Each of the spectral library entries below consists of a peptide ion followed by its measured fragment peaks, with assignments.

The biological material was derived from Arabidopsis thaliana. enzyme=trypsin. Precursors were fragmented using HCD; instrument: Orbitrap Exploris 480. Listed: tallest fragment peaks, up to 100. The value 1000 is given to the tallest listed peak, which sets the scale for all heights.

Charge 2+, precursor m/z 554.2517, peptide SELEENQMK
peak 126.0554 163
peak 128.1075 57
peak 129.1027 75 = y1-H2O
peak 130.0867 54 = y1-NH3
peak 144.0662 49
peak 147.1132 104 = y1
peak 153.0663 24
peak 154.0504 180
peak 157.0978 20
peak 165.0697 35
peak 167.0819 26
peak 171.0770 198
peak 172.0613 42
peak 173.1291 143
peak 175.1196 97
peak 183.1138 18
peak 185.0925 31
peak 189.0877 967 = a2
peak 195.0882 16
peak 197.1293 44
peak 199.0718 29 = b2-H2O
peak 201.1238 67
peak 212.1037 17
peak 214.0540 54
peak 215.1398 159 = internal EL-CO
peak 217.0827 1000 = b2
peak 225.1241 26 = internal EL-H2O
peak 226.0830 31 = internal EN-H2O
peak 227.2956 56
peak 241.0829 19 = internal EE-H2O
peak 243.1104 73 = internal NQ
peak 243.1346 130 = internal EL
peak 244.0936 19 = internal EN
peak 249.0907 42
peak 259.0756 23
peak 259.0937 21 = internal EE
peak 276.1022 22
peak 278.1543 116 = y2
peak 284.1612 22
peak 290.1467 39
peak 312.1570 20 = b3-H2O
peak 330.1682 78 = b3
peak 354.1419 34 = internal ENQ-H2O
peak 354.1683 17 = internal ELE-H2O
peak 355.1255 38 = internal EEN-H2O
peak 372.1525 105 = internal ENQ
peak 372.1790 29 = internal ELE
peak 373.1354 16 = internal EEN
peak 388.2019 41 = y3-H2O
peak 389.1857 71 = y3-NH3
peak 404.1905 98
peak 405.1888 16
peak 406.2130 78 = y3
peak 407.1724 27
peak 413.1964 24
peak 421.7107 32
peak 422.2127 34
peak 436.1900 19
peak 445.1956 26
peak 446.2213 30 = y7++
peak 453.7089 48
peak 459.2111 18 = b4
peak 463.2292 22
peak 463.7255 32
peak 466.1586 18
peak 472.2349 24
peak 472.7349 26
peak 483.1824 36
peak 486.2192 24 = internal LEEN
peak 495.7228 27
peak 501.1956 53 = internal EENQ
peak 503.2338 55 = y4-NH3
peak 504.2309 41
peak 517.2746 78
peak 520.2571 187 = y4
peak 544.7590 18
peak 548.2245 17
peak 556.2363 22
peak 597.2542 37
peak 614.2824 83
peak 631.3237 146
peak 649.2994 428 = y5
peak 741.3654 20
peak 742.3522 98
peak 745.3169 21
peak 759.3768 255
peak 760.3309 110 = y6-H2O
peak 761.3159 56 = y6-NH3
peak 778.3423 669 = y6
peak 825.3879 16
peak 842.4147 127
peak 873.4151 22 = y7-H2O
peak 874.4008 64 = y7-NH3
peak 891.4269 679 = y7
peak 906.4098 99
peak 943.4623 41
peak 951.4728 28
peak 1002.4599 27 = y8-H2O
peak 1007.4615 42
peak 1020.4628 17 = y8
Confidence in the match: very high

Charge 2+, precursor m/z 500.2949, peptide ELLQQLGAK
peak 120.0810 82
peak 122.0095 23
peak 129.0661 73 = internal GA
peak 129.1025 286 = y1-H2O
peak 130.0654 28
peak 130.0865 122 = y1-NH3
peak 131.1182 77
peak 132.0811 61
peak 136.0758 40
peak 141.0660 45
peak 141.1023 17
peak 143.1182 27 = internal LG-CO
peak 146.0925 18
peak 147.1131 247 = y1
peak 147.1205 15
peak 159.0920 34
peak 170.1175 34
peak 171.1130 18 = internal LG
peak 173.1286 16
peak 175.1193 31
peak 187.0869 104
peak 187.1446 27
peak 197.1289 412
peak 199.1810 75 = internal LL-CO
peak 200.1396 16 = y2-H2O
peak 201.1231 15 = y2-NH3
peak 212.1035 13
peak 214.1556 28 = internal LQ-CO
peak 215.1395 1000 = a2
peak 218.1503 93 = y2
peak 219.1500 24
peak 225.1237 169 = b2-H2O
peak 227.1763 25 = internal LL
peak 227.3007 39
peak 230.1294 88
peak 230.1504 19
peak 239.1147 29
peak 240.0986 54
peak 240.1348 24
peak 242.1505 191 = internal LQ
peak 243.1345 303 = b2
peak 257.1251 81 = internal QQ
peak 258.1247 50
peak 258.1452 20 = y3-NH3
peak 275.1720 414 = y3
peak 294.1492 30
peak 299.1721 16 = internal QLG
peak 302.0991 21
peak 310.2123 33
peak 313.6856 87
peak 322.6908 21 = y6++
peak 325.1877 29
peak 333.1776 14
peak 338.2083 100 = b3-H2O
peak 352.1987 38
peak 353.1826 92
peak 355.2348 38 = internal LLQ
peak 356.2180 13 = b3
peak 362.2069 25
peak 370.2091 154 = internal LQQ
peak 370.7195 71 = y7-NH3++
peak 377.2190 24
peak 379.2316 62 = y7++
peak 388.2563 356 = y4
peak 394.7188 15
peak 410.2040 103
peak 427.2317 13 = internal QQLG
peak 441.2182 21
peak 456.1852 14
peak 461.6693 28
peak 466.2656 52 = b4-H2O
peak 480.2581 20
peak 481.2418 33
peak 483.2931 32 = internal LLQQ
peak 498.2673 27
peak 498.3060 132
peak 511.2031 78
peak 516.3151 375 = y5
peak 518.2109 16
peak 556.2473 16
peak 563.2841 31
peak 567.7466 23
peak 594.3259 43 = b5-H2O
peak 609.3343 51
peak 610.3237 43
peak 626.3631 165
peak 627.2861 23
peak 627.3469 604 = y6-NH3
peak 644.3739 560 = y6
peak 678.3111 92
peak 722.4212 46
peak 740.4319 71 = y7-NH3
peak 742.3085 66
peak 747.2914 17
peak 757.4579 766 = y7
peak 833.3857 38
peak 861.3829 21
peak 870.5461 33 = y8
peak 922.3259 13
peak 1021.4027 17
Confidence in the match: very high

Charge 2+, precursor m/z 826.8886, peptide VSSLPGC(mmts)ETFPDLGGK
peak 120.0813 91 = F immonium
peak 127.0868 35 = internal PG-CO
peak 129.1028 55 = y1-H2O
peak 130.0656 33
peak 130.0869 45 = y1-NH3
peak 136.0762 165
peak 141.0663 27
peak 141.1030 31
peak 147.1133 39 = y1
peak 155.0821 117 = internal PG
peak 155.1186 53
peak 157.0612 30
peak 159.0923 66
peak 159.1136 61 = a2
peak 165.0554 52
peak 169.0980 110 = b2-H2O
peak 171.1497 82
peak 173.0931 36
peak 173.1292 117 = internal SL-CO
peak 182.0818 130
peak 187.1081 118 = b2
peak 199.1449 54
peak 201.1244 54 = internal SL
peak 204.1346 26 = y2
peak 211.1090 29
peak 212.1041 38
peak 213.0878 35 = internal PD
peak 227.2868 76
peak 227.3028 122
peak 235.1452 31
peak 238.1194 255
peak 256.1301 822 = b3-H2O
peak 261.1568 138 = y3
peak 267.1175 96
peak 270.1465 55
peak 274.1410 214 = b3
peak 281.1503 120
peak 295.1126 78
peak 295.1417 24
peak 304.0793 49 = internal PGC(mmts)
peak 341.2187 106
peak 359.2299 102 = a4
peak 369.2138 89 = b4-H2O
peak 374.2408 178 = y4
peak 387.2269 29 = b4
peak 433.1227 122 = internal PGC(mmts)E
peak 442.1815 62
peak 489.2726 28 = y5
peak 516.1583 85
peak 534.1710 57 = internal PGC(mmts)ET
peak 568.3113 62 = y6-H2O
peak 574.2374 49
peak 574.5719 44
peak 586.3213 666 = y6
peak 624.7756 54 = y12-H2O++
peak 633.7802 443 = y12++
peak 653.2444 42
peak 663.2314 87
peak 681.2393 93 = internal PGC(mmts)ETF
peak 690.3220 27 = y13++
peak 726.7988 26
peak 733.3913 136 = y7
peak 739.7978 52
peak 748.8029 66
peak 775.3174 56
peak 784.3255 80
peak 784.8188 91
peak 818.8326 117
peak 834.4396 194 = y8
peak 839.3555 25
peak 847.3348 26
peak 847.8482 28
peak 860.3505 119
peak 860.8525 177
peak 869.3571 194
peak 878.3641 52
peak 891.8699 40
peak 893.3144 102
peak 904.8771 141
peak 913.8818 58
peak 914.3808 79
peak 940.3994 31
peak 949.3991 69
peak 949.9022 90
peak 963.4821 74 = y9
peak 966.4025 25
peak 974.9073 40
peak 983.9080 181
peak 993.4236 48
peak 1006.4109 47
peak 1082.4072 24
peak 1112.4753 104 = y10
peak 1138.4559 26
peak 1151.4789 31
peak 1169.5018 222 = y11
peak 1207.4880 25
peak 1248.5408 70 = y12-H2O
peak 1266.5529 1000 = y12
peak 1338.5344 24
peak 1567.6373 27
Confidence in the match: very high

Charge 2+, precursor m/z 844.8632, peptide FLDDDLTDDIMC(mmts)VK
peak 120.0811 1000 = F immonium
peak 129.1027 49 = y1-H2O
peak 130.0501 16
peak 130.0866 42 = y1-NH3
peak 136.0762 16
peak 147.0768 29
peak 147.1132 103 = y1
peak 175.1196 25
peak 183.1134 16
peak 201.1240 68 = internal LD-CO
peak 217.0979 13
peak 227.2918 96
peak 227.3073 15
peak 229.1189 66 = internal LD
peak 231.0614 46 = internal DD
peak 233.1655 840 = a2
peak 246.1818 54 = y2
peak 261.1606 196 = b2
peak 281.0461 17 = internal MC(mmts)
peak 301.1886 17
peak 301.2290 14
peak 330.1657 15 = internal DLT
peak 332.1091 54 = internal TDD
peak 344.1460 75 = internal LDD
peak 346.0889 126 = internal DDD
peak 359.1681 14
peak 374.2119 15
peak 376.1873 75 = b3
peak 395.1793 154 = y3
peak 413.1672 14
peak 417.1991 18
peak 427.1858 19
peak 441.1623 24
peak 445.1936 68 = internal DDLT
peak 459.1729 108 = internal LDDD
peak 475.1866 20 = internal DDIM
peak 491.2160 31 = b4
peak 526.2195 181 = y4
peak 526.2653 14
peak 528.2164 18
peak 542.2120 40
peak 560.2235 62
peak 576.2382 16
peak 578.2465 14 = a5
peak 579.4243 22
peak 588.2316 21 = b5-H2O
peak 601.8525 32
peak 606.2402 53 = b5
peak 617.3372 14
peak 639.3033 87 = y5
peak 643.4220 16
peak 644.4254 19
peak 655.2935 15
peak 657.2386 17
peak 673.3123 13
peak 674.3067 22
peak 675.2512 33
peak 691.3342 15
peak 714.9355 31
peak 725.2305 23
peak 754.3332 87 = y6
peak 756.4561 24
peak 759.4197 18
peak 772.2639 30
peak 777.9591 14
peak 784.9661 28
peak 788.3306 21
peak 790.2768 66
peak 791.4795 27
peak 803.9890 16
peak 804.4890 21
peak 812.4911 63
peak 812.9968 752
peak 815.4402 21
peak 827.4395 28
peak 828.4235 23
peak 835.9968 17
peak 836.4882 21
peak 869.3586 114 = y7
peak 875.3639 15
peak 885.3511 25
peak 903.3572 47
peak 932.4842 35
peak 933.4821 40
peak 970.4066 256 = y8
peak 1034.3993 21
peak 1045.5612 49
peak 1046.5706 55
peak 1050.4333 19 = b9
peak 1083.4913 88 = y9
peak 1198.5146 68 = y10
peak 1201.6942 22
peak 1202.7006 39
peak 1313.5438 72 = y11
peak 1314.5516 76 = y11 isotope
peak 1410.5616 32 = y12-H2O
peak 1428.5737 251 = y12
peak 1428.8088 17
peak 1541.6587 22 = y13
peak 1542.6646 28 = y13 isotope
Confidence in the match: very high

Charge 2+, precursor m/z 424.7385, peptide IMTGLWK
peak 124.1128 57
peak 129.1028 92 = y1-H2O
peak 130.0868 47 = y1-NH3
peak 136.0762 188
peak 147.1133 127 = y1
peak 159.0772 28 = internal TG
peak 159.0923 454 = W immonium
peak 169.1342 941
peak 170.0611 42
peak 172.1163 50
peak 173.9119 22
peak 175.1190 21
peak 185.0930 23
peak 197.1287 33
peak 209.5101 22
peak 217.1378 1000 = a2
peak 227.1405 30
peak 227.2955 241
peak 232.1386 24
peak 233.0966 37 = internal MT
peak 245.1324 106 = b2
peak 249.1608 99
peak 256.6138 24
peak 272.1077 65 = internal MTG-H2O
peak 272.1612 163 = internal TGL
peak 286.6072 23
peak 288.1727 64
peak 290.1177 57 = internal MTG
peak 298.1564 38
peak 300.1736 38 = internal LW
peak 315.1822 44 = y2-H2O
peak 316.1670 71 = y2-NH3
peak 319.6182 24
peak 333.1932 670 = y2
peak 357.1958 29 = internal GLW
peak 375.2085 119 = a4
peak 385.1916 34 = b4-H2O
peak 403.2016 79 = b4
peak 415.7328 25 = precursor-H2O++
peak 430.2452 55
peak 440.2299 24
peak 446.2775 101 = y3
peak 458.2419 97 = internal TGLW
peak 458.3098 47
peak 503.3003 220 = y4
peak 561.2863 60
peak 571.2723 33
peak 573.3389 151
peak 586.3378 46 = y5-H2O
peak 589.2824 69
peak 604.2849 48
peak 604.3475 926 = y5
peak 614.3282 43
peak 717.3792 158 = y6-H2O
peak 735.3032 39
peak 735.3878 721 = y6
Confidence in the match: very high